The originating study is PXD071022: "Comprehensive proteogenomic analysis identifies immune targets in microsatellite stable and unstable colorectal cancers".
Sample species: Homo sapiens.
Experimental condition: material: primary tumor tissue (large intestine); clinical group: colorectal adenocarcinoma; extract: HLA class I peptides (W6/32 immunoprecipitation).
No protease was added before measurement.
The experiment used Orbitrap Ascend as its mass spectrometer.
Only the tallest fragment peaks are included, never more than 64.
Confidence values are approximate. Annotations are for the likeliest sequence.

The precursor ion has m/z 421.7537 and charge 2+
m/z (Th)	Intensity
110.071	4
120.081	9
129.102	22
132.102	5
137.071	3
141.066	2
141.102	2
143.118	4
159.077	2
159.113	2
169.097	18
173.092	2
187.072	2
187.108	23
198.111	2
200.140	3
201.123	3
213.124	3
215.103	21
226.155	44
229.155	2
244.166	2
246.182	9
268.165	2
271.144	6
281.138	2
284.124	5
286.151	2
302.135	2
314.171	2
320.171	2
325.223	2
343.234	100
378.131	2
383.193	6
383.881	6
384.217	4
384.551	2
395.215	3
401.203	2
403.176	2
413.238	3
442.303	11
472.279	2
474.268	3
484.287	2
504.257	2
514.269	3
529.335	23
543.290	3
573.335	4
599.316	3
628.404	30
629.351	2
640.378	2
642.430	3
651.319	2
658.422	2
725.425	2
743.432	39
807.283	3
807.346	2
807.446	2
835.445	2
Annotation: [(246.182, "y2 +KV"), (343.234, "y3 +P"), (442.303, "y4 +V"), (529.335, "y5 +S"), (628.404, "y6 +V"), (743.432, "y7 +D"), (215.103, "b2 +VD"), (314.171, "b3 +V"), (401.203, "b4 +S"), (725.425, "b7 +VPK"), (229.155, "y2-17"), (325.223, "y3-18"), (383.193, "b4-18"), (187.108, "a2"), (413.238, "prec-17^2"), (226.155, "int(PK)"), (284.124, "int(DVS-18)"), (302.135, "int(DVS)")]
Proposed sequence: VDVSVPKV
Assignment confidence: 0.99
Chemical formula: C38H67N9O12
Monoisotopic mass: 841.4909 Da
Error: +2.3 ppm
Cleavages seen: 7 of 7
From protein: Neuroblast differentiation-associated protein AHNAK (AHNAK, Q09666)
Protein's organism: Homo sapiens